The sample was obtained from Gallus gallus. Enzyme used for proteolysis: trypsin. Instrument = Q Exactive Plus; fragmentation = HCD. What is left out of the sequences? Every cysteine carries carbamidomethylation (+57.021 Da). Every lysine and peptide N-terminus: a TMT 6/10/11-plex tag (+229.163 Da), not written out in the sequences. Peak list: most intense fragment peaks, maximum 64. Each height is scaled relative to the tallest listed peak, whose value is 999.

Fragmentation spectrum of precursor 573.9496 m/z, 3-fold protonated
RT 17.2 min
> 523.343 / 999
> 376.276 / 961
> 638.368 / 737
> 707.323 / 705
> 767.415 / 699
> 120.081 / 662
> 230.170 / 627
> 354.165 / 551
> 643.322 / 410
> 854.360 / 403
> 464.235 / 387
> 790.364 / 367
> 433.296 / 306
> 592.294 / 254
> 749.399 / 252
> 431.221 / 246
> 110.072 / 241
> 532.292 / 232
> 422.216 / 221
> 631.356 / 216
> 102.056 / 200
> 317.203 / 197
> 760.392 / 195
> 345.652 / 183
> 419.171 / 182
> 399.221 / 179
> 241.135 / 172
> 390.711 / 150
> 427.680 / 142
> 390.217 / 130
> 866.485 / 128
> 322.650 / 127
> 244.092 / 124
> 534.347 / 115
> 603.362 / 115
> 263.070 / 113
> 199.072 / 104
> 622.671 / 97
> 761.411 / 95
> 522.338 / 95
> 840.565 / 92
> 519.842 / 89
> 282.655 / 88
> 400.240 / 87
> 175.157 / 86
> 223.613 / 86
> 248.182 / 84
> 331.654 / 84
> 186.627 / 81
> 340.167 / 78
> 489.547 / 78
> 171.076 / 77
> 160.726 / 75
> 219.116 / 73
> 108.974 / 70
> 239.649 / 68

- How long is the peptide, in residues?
  Peptide length = 10 residues.

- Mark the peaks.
  523.343 = y2 | 376.276 = y1 | 638.368 = y3 | 707.323 = b4 | 767.415 = y4 | 120.081 = imm F | 230.170 = whole tag | 643.322 = b4-CH4SO | 854.360 = b5 | 464.235 = b2 | 790.364 = b5-CH4SO | 592.294 = b3 | 749.399 = y4-H2O | 102.056 = imm E | 317.203 = b1 | 866.485 = y5 | 244.092 = int. QD | 263.070 = int. DM[Oxidation] | 400.240 = b2-CH4SO

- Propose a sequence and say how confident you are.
  SM[Oxidation]QDM[Oxidation]VEDFK - firm, 99%

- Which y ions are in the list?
  y1, y2, y3, y4 and y5.

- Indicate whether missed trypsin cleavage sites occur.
  No missed sites.

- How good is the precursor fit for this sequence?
  Theoretical m/z 573.9493; mass error +0.5 ppm.